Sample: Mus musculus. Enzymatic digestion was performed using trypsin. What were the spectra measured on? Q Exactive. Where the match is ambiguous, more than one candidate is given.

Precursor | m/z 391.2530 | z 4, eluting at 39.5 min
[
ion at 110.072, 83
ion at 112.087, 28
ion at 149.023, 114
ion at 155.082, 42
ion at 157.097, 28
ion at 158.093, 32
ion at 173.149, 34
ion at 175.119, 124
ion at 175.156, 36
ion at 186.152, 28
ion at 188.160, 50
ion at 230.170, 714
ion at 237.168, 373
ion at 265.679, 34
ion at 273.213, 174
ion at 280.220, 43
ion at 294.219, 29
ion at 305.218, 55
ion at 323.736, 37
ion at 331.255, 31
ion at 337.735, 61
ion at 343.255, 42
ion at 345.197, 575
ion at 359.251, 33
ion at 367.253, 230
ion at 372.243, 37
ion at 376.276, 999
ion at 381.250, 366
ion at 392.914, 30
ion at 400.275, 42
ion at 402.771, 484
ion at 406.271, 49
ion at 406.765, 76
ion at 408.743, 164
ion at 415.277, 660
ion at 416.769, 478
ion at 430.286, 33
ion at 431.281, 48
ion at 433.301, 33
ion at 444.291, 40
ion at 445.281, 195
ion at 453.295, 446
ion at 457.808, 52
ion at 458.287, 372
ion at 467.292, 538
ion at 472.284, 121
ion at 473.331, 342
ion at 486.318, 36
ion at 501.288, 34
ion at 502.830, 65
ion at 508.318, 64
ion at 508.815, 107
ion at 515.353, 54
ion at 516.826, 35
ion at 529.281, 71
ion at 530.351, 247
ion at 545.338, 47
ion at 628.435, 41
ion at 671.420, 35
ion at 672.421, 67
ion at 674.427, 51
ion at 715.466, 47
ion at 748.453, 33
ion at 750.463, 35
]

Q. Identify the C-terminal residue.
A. The residue is lysine (K).

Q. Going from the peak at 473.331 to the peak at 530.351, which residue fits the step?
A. Measured gap 57.020 versus residue mass 57.021: a match to glycine (G).

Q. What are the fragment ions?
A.
- y1, 376.28
- y2, 473.33
- y2^2, 237.17
- y3, 530.35
- y3^2, 265.68
- b1^2, 294.22
- b2^2, 337.74
- b3^2, 381.25
- b4^2, 416.77
- b5^2, 467.29
- b6^2, 516.83
- b7^2, 545.34
- y1-17, 359.25
- b3-18^2, 372.24
- b5-18^2, 458.29
- b6-17^2, 508.32
- GP internal, 155.08
- VG internal, 157.10
- intact tag, 230.17

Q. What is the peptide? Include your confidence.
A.
  [TMT6plex]-K[TMT6plex]SSATVGPK[TMT6plex] (near certain)

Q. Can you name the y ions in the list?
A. y1, y2 and y3.

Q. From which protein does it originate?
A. Histone H2AX (H2ax, P27661), residues 120 to 128.